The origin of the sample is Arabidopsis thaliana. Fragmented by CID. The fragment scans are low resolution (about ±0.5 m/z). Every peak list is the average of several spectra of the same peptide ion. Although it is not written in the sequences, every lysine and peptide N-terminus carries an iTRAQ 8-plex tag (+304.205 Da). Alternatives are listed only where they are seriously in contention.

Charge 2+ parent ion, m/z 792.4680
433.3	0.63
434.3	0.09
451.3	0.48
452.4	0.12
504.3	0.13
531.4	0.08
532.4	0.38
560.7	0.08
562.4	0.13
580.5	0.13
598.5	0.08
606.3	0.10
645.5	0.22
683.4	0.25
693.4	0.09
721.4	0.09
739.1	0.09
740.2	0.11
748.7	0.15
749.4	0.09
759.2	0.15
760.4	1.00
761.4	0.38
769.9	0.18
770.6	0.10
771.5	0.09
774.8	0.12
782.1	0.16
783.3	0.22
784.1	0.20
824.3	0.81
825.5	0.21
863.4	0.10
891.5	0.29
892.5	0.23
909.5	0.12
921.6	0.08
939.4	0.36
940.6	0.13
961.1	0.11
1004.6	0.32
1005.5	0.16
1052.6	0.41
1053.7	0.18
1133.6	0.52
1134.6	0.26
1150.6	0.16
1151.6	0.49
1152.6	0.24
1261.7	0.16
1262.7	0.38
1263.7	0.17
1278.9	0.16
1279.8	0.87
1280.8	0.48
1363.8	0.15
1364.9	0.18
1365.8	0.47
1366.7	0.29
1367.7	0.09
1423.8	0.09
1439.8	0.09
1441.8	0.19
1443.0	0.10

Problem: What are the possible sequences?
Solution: QVLDMIEK, 0.99

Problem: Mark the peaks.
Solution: b(1) = 433.3, y(1) = 451.3, y(1) M+1 = 452.4, a(2) = 504.3, b(2) = 532.4, b(3) = 645.5, y(3) = 693.4, b(4) = 760.4, b(4) M+1 = 761.4, precursor-H2O 2+ = 783.3, y(4) = 824.3, b(5) = 891.5, y(5) = 939.4, y(5) M+1 = 940.6, b(6) = 1004.6, b(6) M+1 = 1005.5, y(6) = 1052.6, y(6) M+1 = 1053.7, b(7) = 1133.6, y(7) = 1151.6, y(7) M+1 = 1152.6

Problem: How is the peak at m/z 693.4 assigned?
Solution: The peak at m/z 693.4 belongs to y(3), i.e. the last 3 residues (IEK), charge 1+.

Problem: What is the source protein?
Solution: Phosphoribosylformylglycinamidine cyclo-ligase, chloroplastic (PUR5, Q05728), residues 279 to 286.